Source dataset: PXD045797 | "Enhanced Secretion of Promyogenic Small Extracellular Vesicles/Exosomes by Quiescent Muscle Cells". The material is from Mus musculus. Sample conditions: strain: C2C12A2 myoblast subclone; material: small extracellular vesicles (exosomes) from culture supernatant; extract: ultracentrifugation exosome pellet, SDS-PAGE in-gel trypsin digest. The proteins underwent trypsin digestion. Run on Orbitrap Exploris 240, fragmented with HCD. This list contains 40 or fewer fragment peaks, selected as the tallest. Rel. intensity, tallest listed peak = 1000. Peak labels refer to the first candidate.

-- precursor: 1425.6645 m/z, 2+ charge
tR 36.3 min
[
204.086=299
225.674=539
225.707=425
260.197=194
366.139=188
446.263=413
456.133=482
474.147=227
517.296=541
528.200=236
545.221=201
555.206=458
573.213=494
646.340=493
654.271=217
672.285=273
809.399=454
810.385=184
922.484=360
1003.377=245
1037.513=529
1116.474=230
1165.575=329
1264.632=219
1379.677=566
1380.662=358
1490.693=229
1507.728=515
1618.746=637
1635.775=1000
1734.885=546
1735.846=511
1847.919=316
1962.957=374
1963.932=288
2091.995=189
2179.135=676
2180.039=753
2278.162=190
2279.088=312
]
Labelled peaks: 1635.775 (y14), 1618.746 (y14-NH3), 1379.677 (y12), 1734.885 (y15), 517.296 (y5), 1037.513 (y9), 1507.728 (y13), 573.213 (b5), 646.340 (y6), 456.133 (b4-H2O), 555.206 (b5-H2O), 809.399 (y7), 446.263 (y4), 1962.957 (y17), 922.484 (y8), 1165.575 (y10), 1847.919 (y16), 672.285 (b6), 1003.377 (b9), 1116.474 (b10), 1490.693 (y13-NH3), 474.147 (b4), 1264.632 (y11), 654.271 (b6-H2O), 545.221 (a5), 260.197 (y2), 2091.995 (y18)
Shortlist:
- ENDDVVSEDLVQQDVQDLYEAGELK - high
Mods: none | Precursor error: +1.9 ppm | Bonds covered: 19 of 24 | Observed mass: 2849.314 Da | Order not fixed by the main ion series: E1-D4, G22-E23, L24-K25